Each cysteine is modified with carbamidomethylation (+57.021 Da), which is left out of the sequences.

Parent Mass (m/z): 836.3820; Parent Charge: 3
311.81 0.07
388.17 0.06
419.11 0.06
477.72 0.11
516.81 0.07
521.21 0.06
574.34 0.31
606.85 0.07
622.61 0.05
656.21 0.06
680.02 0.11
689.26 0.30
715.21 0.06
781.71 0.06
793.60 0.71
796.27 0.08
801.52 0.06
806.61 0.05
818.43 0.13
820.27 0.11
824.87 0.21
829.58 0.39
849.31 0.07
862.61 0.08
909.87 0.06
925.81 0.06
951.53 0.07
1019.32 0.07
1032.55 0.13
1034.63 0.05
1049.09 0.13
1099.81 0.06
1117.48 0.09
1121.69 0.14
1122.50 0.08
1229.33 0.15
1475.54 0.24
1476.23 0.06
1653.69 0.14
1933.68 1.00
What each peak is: y3 +IKK 388.17; y5 +GE 574.34; y6 +D 689.26; y7 +E 818.43; y9 +DV 1032.55; y9^2+ 516.81; y17^2+ 1019.32; y19^2+ +FG 1121.69; y20^3+ +H 793.60; b11 1229.33; b13 +FV 1475.54; b14^2+ +D 796.27; b16^2+ +VE 909.87; b17 +D 1933.68; b20^2+ +GEI 1117.48; y17^3+ or b12-H2O^2+ 680.02
Suggested sequence: AGHFGHCDVFTFVDVEDGEIKK (99%)
Elemental formula: C112H163N29O35S
Calculated monoisotopic mass: 2506.1587 Da
Precursor mass error: -13.8 ppm
Intensity explained: 62%
Backbone bonds with an ion: 11 of 21
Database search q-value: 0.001
From protein: Predicted dinitrogenase iron-molybdenum cofactor biosynthesis protein (TOL2_C17150, K0NFI1)
Protein positions: 21-42
Organism: Desulfobacula toluolica
Order taken from the database: A1-G2, F4-G5, H6-T11, F12-V13, G18-E19

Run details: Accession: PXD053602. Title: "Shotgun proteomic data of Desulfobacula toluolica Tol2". The sample was taken from Desulfobacula toluolica Tol2. Conditions of this sample: strain: Tol2; material: cells. enzyme=trypsin. Source instrument: Bruker Daltonics amaZon series. Fragments were measured at unit resolution, so match them within 0.5 m/z.